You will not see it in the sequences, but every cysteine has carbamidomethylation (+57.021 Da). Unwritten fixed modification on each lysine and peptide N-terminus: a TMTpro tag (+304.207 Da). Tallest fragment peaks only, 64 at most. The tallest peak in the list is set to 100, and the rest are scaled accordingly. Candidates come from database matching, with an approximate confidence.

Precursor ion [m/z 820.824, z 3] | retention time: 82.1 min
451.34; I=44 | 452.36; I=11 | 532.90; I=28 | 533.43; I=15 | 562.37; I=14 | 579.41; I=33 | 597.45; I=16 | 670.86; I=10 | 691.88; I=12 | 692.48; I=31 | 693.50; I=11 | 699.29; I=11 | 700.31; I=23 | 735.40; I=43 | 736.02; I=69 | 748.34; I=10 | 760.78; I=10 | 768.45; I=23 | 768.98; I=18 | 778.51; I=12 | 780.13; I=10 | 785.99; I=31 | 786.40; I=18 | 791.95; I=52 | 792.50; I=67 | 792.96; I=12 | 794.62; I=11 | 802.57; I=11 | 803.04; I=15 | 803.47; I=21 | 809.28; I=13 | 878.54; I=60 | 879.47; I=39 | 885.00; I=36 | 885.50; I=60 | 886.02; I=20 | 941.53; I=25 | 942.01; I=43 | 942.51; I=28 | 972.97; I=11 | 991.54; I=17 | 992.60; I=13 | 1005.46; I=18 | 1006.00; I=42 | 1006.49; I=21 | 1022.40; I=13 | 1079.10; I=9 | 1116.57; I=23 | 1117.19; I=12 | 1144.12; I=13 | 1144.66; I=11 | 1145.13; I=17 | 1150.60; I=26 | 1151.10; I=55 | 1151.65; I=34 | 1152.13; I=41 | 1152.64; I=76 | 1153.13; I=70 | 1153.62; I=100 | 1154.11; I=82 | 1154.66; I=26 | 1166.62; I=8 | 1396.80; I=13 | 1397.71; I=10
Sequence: LVKDEFEIGELQK - 99%
Modifications: only the fixed ones
Elemental formula: C94[13C]21H189N19[15N]6O32
Matched intensity: 36%
Bond coverage: 10 of 12
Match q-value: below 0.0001
Measured neutral mass: 2459.450 Da
Residues the ladder does not order: K3-D4, G9-E10
Labelled peaks:
y1	451.34
y1 isotope	452.36
b4^2+	532.90
y2-17	562.37
y2	579.41
b5^2+	597.45
b6^2+	670.86
y3	692.48
y3 isotope	693.50
y9^2+	699.29
b7^2+	735.40
b8^2+	791.95
y4-18	803.47
y5	878.54
y5 isotope	879.47
b10^2+	885.50
b11^2+	942.01
y11^2+	972.97
y6	991.54
y6 isotope	992.60
b12^2+	1006.00
y12^2+	1022.40
y9	1396.80
y9 isotope	1397.71

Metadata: Source organism: Streptomyces formicae. The digesting enzyme was trypsin. Fragmentation by CID; spectra measured on Orbitrap Eclipse. MS2 resolution: low (0.5 m/z tolerance).